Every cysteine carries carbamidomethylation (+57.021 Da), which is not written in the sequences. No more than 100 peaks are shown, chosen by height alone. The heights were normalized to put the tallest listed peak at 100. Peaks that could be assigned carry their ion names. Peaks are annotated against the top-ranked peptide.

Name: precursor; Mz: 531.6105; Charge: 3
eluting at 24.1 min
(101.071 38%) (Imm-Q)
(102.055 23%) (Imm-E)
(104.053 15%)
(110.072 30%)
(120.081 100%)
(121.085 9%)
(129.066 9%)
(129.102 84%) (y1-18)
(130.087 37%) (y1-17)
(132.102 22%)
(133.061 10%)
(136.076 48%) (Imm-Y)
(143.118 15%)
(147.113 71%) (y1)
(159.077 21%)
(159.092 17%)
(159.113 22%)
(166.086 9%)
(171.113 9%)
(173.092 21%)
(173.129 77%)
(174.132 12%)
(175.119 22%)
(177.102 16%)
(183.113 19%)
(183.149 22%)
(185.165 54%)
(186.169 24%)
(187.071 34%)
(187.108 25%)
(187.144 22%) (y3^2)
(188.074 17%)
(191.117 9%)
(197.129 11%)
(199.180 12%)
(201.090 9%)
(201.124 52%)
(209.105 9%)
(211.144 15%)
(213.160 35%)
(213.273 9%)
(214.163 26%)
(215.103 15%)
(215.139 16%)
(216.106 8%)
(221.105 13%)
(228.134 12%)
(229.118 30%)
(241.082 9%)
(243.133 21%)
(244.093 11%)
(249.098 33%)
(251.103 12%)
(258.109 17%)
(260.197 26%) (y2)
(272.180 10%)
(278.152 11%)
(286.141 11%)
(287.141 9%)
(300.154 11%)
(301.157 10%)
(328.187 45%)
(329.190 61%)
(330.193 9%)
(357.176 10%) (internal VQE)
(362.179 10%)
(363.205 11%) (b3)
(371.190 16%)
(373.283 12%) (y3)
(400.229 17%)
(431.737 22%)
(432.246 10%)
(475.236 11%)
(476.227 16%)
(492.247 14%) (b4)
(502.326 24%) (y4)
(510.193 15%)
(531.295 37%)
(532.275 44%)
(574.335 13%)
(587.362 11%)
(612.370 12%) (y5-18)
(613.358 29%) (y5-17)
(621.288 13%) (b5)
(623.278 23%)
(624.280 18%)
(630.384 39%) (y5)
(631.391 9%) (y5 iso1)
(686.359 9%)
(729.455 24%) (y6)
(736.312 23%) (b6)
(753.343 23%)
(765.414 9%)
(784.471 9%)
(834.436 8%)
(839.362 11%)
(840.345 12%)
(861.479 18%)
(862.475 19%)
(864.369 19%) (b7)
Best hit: KYAEEDQVQELLK
How sure: confident, 99%
Mods: none | Theoretical neutral mass: 1591.8094 Da | Precursor mass error: +0.2 ppm | Explained intensity: 27% | Source protein: 26S proteasome regulatory subunit RPN3 (RPN3, P40016) | Residues the ladder does not order: K1-A3

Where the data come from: In terms of species, the sample is from Saccharomyces cerevisiae. Sample conditions: material: affinity-purified protein complexes from cell lysate; medium: YPD rich medium; time: grown to OD600 1.0; extract: anti-FLAG or IgG bead affinity purification, on-bead trypsin digest. Proteins were digested with trypsin. Note that the data were acquired on Q Exactive HF with HCD fragmentation.